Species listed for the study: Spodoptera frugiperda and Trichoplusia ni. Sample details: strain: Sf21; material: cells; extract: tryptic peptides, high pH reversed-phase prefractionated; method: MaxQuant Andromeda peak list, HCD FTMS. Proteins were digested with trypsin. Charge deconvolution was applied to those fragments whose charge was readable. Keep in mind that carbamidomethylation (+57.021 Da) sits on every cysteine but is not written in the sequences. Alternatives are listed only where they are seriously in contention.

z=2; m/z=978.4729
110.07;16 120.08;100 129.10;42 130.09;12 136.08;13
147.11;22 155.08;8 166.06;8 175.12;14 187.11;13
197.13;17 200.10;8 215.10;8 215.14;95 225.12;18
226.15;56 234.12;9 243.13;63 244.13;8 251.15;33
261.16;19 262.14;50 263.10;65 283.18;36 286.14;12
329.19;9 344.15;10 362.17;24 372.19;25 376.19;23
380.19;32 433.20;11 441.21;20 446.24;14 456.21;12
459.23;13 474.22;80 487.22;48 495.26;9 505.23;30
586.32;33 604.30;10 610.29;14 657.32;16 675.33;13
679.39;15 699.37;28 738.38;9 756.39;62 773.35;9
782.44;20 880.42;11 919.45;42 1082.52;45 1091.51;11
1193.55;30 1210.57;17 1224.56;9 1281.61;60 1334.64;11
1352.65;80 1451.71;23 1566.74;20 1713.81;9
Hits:
1. ELFDVAAQYYGPKPDDK - 0.99
Theoretical neutral mass: 1954.9313 Da; Mass error: -0.0 ppm; Intensity explained: 79%; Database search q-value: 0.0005; From protein: Myotubularin-related protein 9 (LOC118262205, A0A2H1W818); Location: 540-556; Taxon: Spodoptera frugiperda; Precursor neutral mass: 1954.931 Da; Residues the ladder does not order: E1-L2, P12-K13, P14-D15
Matched peaks:
- 147.11: y1 +K
- 262.14: y2 +D
- 474.22: y4 +PD
- 699.37: y6 +PK
- 756.39: y7 +G
- 919.45: y8 +Y
- 1082.52: y9 +Y
- 1210.57: y10 +Q
- 1281.61: y11 +A
- 1352.65: y12 +A
- 1451.71: y13 +V
- 1566.74: y14 +D
- 1713.81: y15 +F
- 243.13: b2 +EL
- 505.23: b4 +FD
- 604.30: b5 +V
- 675.33: b6 +A
- 129.10: y1-H2O
- 130.09: y1-NH3
- 456.21: y4-H2O
- 738.38: y7-H2O
- 1193.55: y10-NH3
- 1334.64: y12-H2O
- 225.12: b2-H2O
- 372.19: b3-H2O
- 487.22: b4-H2O
- 657.32: b6-H2O
- 215.14: a2
- 155.08: int(GP)
- 187.11: int(DV-CO)
- 200.10: int(AQ)
- 215.10: int(DV)
- 226.15: int(PK)
- 263.10: int(FD)
- 283.18: int(GPK)
- 286.14: int(DVA)
- 362.17: int(FDV)
- 376.19: int(LFD)
- 120.08: imm F
- 136.08: imm Y